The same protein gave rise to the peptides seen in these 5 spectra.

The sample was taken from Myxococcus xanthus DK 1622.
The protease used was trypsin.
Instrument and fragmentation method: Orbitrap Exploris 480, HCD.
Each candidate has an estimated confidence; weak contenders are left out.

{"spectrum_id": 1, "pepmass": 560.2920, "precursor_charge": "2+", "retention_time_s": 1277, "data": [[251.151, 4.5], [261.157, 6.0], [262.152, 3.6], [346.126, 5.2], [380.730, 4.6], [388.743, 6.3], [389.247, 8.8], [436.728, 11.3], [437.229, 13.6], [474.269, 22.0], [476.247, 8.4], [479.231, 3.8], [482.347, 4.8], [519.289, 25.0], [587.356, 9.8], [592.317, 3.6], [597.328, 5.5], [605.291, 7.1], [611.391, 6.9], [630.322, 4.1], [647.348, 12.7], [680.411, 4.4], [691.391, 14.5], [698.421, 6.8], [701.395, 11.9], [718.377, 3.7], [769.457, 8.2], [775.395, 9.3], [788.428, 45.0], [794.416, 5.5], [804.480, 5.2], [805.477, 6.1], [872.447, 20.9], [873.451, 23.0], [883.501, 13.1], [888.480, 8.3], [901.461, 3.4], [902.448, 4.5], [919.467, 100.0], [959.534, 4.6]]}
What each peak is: y(4) 474.27, y(5) +I 587.36, y(6) +N 701.40, y(7) +S 788.43, y(8) +M 919.47, y(8)-18 901.46, y(8)-17 902.45
Call: TVMSNIGLER (confident)

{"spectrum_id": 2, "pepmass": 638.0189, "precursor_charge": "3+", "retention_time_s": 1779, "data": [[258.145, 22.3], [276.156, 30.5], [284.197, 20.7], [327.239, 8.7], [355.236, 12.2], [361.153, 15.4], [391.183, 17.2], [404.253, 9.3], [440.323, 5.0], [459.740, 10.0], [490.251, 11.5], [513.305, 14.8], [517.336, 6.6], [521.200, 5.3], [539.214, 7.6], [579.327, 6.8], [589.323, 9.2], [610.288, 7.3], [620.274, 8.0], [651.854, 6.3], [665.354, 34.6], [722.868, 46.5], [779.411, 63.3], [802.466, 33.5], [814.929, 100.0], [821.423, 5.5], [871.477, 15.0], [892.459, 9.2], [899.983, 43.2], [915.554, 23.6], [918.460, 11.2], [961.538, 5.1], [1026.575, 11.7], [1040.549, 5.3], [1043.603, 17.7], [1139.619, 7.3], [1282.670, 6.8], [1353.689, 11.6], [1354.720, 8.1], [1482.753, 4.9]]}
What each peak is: y(2) +EK 276.16, y(3) +D 391.18, y(4) +V 490.25, y(5) +V 589.32, y(10)^2 579.33, y(12)^2 +GD 665.35, y(13)^2 +D 722.87, y(14)^2 +L 779.41, y(15)^2 +A 814.93, y(16)^2 +I 871.48, y(17)^2 +G 899.98, b(3) +LGI 284.20, b(4) +A 355.24, y(2)-18 258.15, a(4) 327.24
Call: LGIALDGDADRLIVVDEK (confident)

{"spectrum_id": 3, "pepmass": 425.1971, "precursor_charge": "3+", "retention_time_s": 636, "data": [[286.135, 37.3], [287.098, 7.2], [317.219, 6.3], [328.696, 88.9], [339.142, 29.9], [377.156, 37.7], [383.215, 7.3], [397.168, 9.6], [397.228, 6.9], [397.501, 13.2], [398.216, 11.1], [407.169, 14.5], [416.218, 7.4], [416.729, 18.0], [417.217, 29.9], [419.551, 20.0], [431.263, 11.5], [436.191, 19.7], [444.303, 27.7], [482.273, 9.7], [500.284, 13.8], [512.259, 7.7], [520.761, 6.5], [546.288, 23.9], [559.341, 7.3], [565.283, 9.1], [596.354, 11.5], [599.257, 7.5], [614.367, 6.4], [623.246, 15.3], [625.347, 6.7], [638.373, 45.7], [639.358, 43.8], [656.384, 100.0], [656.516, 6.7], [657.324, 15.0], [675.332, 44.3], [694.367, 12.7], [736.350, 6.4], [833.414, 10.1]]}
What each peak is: y(3) +GIK 317.22, y(4) +N 431.26, y(5) +D 546.29, y(6) +E 675.33, b(3) +SHN 339.14, b(4) +P 436.19, b(5) +Y 599.26, y(6)-18 657.32
Call: SHNPYEDNGIK (confident)

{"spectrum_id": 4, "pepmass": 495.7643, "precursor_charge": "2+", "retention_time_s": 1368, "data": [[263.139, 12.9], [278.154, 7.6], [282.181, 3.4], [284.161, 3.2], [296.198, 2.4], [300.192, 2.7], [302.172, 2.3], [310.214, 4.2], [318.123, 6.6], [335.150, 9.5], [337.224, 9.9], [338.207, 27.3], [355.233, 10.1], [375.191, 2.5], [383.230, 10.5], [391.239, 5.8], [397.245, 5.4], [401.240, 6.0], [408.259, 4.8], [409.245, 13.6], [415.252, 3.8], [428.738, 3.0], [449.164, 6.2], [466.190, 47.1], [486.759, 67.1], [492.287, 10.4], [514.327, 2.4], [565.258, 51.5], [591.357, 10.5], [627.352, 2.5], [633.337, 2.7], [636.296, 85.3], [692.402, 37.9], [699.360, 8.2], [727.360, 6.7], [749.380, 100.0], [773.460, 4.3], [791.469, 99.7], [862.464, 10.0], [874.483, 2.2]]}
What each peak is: y(2) +C(cam)R 335.15, y(3) +M 466.19, y(4) +V 565.26, y(5) +A 636.30, y(6) +L 749.38, y(6)^2 375.19, y(7) +L 862.46, b(3) +QLL 355.23, y(2)-17 318.12, y(3)-17 449.16, b(3)-18 337.22, b(3)-17 338.21, b(4)-18 408.26, b(4)-17 409.25, parent-18^2 486.76
Call: QLLAVMC(cam)R (confident)

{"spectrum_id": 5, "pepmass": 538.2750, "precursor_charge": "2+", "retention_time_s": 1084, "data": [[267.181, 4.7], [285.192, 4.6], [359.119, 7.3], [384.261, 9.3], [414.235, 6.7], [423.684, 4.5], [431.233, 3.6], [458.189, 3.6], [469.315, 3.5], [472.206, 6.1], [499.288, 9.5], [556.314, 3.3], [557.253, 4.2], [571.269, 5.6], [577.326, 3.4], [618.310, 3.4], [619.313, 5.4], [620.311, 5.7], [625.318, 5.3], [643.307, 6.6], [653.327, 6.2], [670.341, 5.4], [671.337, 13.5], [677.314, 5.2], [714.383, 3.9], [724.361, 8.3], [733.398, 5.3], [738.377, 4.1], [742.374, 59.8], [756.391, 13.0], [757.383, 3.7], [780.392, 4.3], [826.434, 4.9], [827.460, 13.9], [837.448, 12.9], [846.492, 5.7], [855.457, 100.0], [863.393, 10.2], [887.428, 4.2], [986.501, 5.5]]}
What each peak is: b(3) +GKV 285.19, b(4) +V 384.26, b(5) +D 499.29, b(6) +G 556.31, b(7) +D 671.34, b(8) +A 742.37, b(9) +I 855.46, b(10) +M 986.50, b(3)-18 267.18, b(7)-18 653.33, b(8)-18 724.36, b(9)-18 837.45, a(8) 714.38, a(9) 827.46, int(DGDA) 359.12
Call: GKVVDGDAIMA (confident)

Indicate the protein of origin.
Phosphoglucosamine mutase (glmM, Q1D498).

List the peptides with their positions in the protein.
SHNPYEDNGIK (109-119), LGIALDGDADRLIVVDEK (246-263), GKVVDGDAIMA (264-274), TVMSNIGLER (294-303), QLLAVMCR (358-365).

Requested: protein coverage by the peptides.
58/458 residues (13%).